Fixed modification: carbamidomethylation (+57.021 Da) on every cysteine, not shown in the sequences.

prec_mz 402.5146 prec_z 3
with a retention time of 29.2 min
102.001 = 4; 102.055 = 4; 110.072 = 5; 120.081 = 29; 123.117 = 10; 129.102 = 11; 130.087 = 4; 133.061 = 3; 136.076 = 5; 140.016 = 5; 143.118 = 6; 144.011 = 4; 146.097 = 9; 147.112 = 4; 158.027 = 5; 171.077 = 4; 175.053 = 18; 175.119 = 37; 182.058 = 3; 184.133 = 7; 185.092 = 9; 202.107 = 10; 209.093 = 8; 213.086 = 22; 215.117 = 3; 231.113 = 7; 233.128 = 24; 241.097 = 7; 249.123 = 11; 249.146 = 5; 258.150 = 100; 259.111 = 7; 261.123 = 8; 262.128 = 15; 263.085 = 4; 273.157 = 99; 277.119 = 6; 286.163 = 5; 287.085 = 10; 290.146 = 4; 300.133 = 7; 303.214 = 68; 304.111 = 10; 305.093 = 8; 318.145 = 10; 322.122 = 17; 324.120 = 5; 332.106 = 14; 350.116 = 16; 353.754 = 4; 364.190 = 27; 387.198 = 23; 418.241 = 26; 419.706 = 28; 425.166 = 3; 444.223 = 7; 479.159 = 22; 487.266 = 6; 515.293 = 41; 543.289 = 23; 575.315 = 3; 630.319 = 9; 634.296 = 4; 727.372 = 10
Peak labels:
175.12: y1
303.21: y2
418.24: y3
515.29: y4
258.15: y4++
630.32: y5
727.37: y6
364.19: y6++
350.12: b2
479.16: b3
249.15: y4-H2O++
419.71: y7-H2O++
332.11: b2-H2O
175.05: a1
322.12: a2
185.09: internal-PD-CO
213.09: internal-PD
249.12: internal-FE-CO
277.12: internal-FE
425.17: internal-PDPD
102.06: Imm-E
120.08: Imm-F
Leading candidate: [Acetyl]-CFEPDPDKR
Assignment confidence: confident, 99%
PTMs: acetylation on the N-terminus | Calculated mass: 1204.5183 Da | Mass error: +3.1 ppm | Cleavages seen: 7 of 8 | Source protein: Mitogen-activated protein kinase kinase kinase 5 (MAP3K5, Q99683) | Residues the ladder does not order: C1-F2

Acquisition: Sample source (organism): Homo sapiens. Recorded for this sample: tag: FLAG. Proteins were proteolysed with trypsin. Peptide fragmentation: HCD.